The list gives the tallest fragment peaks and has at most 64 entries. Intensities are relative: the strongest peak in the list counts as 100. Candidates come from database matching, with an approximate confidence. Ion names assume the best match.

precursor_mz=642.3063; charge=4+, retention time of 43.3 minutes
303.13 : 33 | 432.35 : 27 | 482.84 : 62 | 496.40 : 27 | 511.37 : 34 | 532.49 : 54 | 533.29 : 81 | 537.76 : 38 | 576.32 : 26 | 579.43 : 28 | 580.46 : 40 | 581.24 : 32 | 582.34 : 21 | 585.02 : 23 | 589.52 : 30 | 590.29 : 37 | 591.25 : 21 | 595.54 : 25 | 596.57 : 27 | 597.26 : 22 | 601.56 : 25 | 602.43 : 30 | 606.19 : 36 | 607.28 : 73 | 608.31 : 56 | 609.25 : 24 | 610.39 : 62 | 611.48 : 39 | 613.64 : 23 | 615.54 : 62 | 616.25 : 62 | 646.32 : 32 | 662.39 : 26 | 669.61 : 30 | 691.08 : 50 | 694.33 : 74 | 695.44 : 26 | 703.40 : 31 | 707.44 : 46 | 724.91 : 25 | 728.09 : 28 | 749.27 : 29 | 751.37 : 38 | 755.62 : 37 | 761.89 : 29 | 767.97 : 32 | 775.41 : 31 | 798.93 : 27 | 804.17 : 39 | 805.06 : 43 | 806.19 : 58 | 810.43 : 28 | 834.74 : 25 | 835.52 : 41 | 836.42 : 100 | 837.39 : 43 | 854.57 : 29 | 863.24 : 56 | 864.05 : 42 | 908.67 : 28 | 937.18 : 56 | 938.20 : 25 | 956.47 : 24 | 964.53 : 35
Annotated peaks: 303.13 y2 | 432.35 y3 | 533.29 y4 | 576.32 y13^3+ | 646.32 y5 | 662.39 y10^2+ | 694.33 b6 | 695.44 b6 isotope | 724.91 y17^3+ | 755.62 y11^2+ or b18^3+ | 767.97 y18^3+ | 775.41 y6 | 806.19 y12^2+ | 854.57 y13-H2O^2+ | 937.18 y14^2+ | 956.47 b8
Candidate peptides:
1) HQEGEIFDTE[+57.0215]KEKYEITEQR	very low, 20%
2) HQEGEIFDTEK[+57.0215]EKYEITEQR	very low, 20%
3) HQEGEIFDTEKEK[+57.0215]YEITEQR	very low, 20%
4) HQEGEIFDTEKE[+57.0215]KYEITEQR	very low, 10%
Positional isomers that this scan does not fully resolve.

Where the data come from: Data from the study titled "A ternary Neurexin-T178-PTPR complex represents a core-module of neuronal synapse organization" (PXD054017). Species in the dataset: Mus musculus and Rattus norvegicus. Digestion of the proteins employed trypsin. The method of fragmentation was CID. Fragments were measured at unit resolution, so match them within 0.5 m/z.